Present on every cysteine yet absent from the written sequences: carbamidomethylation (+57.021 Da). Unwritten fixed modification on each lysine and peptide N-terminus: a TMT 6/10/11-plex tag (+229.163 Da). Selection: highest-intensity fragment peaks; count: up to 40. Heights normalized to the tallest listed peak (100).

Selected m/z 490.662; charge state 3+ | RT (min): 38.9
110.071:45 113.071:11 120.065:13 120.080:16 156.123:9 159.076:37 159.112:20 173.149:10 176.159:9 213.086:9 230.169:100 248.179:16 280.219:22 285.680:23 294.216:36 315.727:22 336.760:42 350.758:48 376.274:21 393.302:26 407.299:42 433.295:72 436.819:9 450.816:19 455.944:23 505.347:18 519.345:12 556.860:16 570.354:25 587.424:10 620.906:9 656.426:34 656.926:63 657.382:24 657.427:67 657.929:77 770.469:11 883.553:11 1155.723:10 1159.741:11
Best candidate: KLLSHGK
Confidence: 99%
Chemical formula: C59[13C]12H123N14[15N]3O15; Theoretical neutral mass: 1468.9698 Da; Explained intensity: 45%; From protein: Large ribosomal subunit protein eL6 (Rpl6, P47911); Location: 132-138; Organism: Mus musculus; Order not shown by the fragments: none
Ions assigned: immonium H at 110.071 | intact tag at 230.169 | y3^2+ at 285.680 | b1^2+ at 294.216 | b2^2+ at 350.758 | y1 at 376.274 | b3^2+ at 407.299 | y2 at 433.295 | b4^2+ at 450.816 | b5^2+ at 519.345 | y3 at 570.354 | b1 at 587.424 | y4 at 657.382 | y5 at 770.469 | y6 at 883.553

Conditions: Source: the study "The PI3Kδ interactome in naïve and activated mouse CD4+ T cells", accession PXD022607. organism=Mus musculus. Experimental condition: material: CD4+ T cell blasts; extract: streptavidin affinity purification; mixed: p110δ-AviTag vs control pull-down, unstimulated vs TCR-stimulated. Proteins were digested with trypsin. Recorded with HCD fragmentation (instrument: Q Exactive Plus).